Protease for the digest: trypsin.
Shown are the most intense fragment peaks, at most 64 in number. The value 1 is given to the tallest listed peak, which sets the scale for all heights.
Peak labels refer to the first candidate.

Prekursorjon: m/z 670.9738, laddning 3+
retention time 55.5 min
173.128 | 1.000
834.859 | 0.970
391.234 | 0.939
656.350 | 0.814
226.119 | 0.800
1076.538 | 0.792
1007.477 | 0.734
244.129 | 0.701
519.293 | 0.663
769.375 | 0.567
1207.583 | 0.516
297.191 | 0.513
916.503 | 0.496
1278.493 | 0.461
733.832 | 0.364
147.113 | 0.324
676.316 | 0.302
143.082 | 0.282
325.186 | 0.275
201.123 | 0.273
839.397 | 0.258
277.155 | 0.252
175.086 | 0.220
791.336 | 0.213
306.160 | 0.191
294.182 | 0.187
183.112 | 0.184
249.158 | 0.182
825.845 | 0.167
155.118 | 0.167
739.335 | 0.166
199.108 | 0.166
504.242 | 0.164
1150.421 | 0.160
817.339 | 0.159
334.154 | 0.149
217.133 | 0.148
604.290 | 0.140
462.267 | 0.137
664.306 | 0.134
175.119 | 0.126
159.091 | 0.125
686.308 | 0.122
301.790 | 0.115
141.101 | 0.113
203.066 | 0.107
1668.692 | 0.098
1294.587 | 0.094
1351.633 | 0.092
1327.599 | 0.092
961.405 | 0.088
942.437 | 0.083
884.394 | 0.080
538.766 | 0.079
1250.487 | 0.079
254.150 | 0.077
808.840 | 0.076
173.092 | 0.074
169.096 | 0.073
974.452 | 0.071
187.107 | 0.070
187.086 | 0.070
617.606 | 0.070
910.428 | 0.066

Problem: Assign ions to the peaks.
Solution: y1 at 147.113; y2 at 294.182; y3 at 391.234; y4 at 462.267; y5 at 519.293; y6 at 656.350; y8 at 916.503; y9 at 1076.538; y9++ at 538.766; y10 at 1207.583; y10++ at 604.290; y12 at 1351.633; y12++ at 676.316; y13++ at 733.832; y14++ at 791.336; y15 at 1668.692; y15++ at 834.859; y16++ at 884.394; b2 at 143.082; b3 at 244.129; y2-NH3 at 277.155; y15-H2O++ at 825.845; b3-H2O at 226.119; b4-H2O at 325.186; int. AP-CO at 141.101; int. AP at 169.096; int. AT at 173.092; int. TV-CO at 173.128; int. TV-H2O at 183.112; int. VS at 187.107; int. TV at 201.123; int. SD at 203.066

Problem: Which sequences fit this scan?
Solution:
1) AATVSDDGSMC(+57.02)FLHGAPFK	99%

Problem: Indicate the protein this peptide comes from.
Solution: Anaphase-promoting complex subunit 4-like WD40 domain-containing protein (SMACR_06119, A0A8S8ZWC2), residues 161 to 179.